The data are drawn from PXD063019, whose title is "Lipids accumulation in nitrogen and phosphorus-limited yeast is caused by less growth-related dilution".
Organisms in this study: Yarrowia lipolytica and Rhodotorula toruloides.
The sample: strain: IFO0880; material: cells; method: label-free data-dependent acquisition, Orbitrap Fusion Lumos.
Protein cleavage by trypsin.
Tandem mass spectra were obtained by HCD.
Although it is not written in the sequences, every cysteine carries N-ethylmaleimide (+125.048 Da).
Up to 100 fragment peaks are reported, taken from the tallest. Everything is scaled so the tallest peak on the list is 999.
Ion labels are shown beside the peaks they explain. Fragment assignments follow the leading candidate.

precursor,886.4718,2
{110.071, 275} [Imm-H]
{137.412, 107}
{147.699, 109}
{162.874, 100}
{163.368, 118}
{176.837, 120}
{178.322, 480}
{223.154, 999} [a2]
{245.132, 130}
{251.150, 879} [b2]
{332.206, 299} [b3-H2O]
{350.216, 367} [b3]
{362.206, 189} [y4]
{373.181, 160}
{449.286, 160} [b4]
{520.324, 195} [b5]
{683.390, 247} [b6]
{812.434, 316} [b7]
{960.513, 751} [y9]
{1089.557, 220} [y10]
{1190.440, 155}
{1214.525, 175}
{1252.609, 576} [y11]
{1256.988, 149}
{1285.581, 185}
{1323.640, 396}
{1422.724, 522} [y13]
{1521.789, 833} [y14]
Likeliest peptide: HIVVAYEPVW[+31.9898]AIGTGK (confidence 0.35)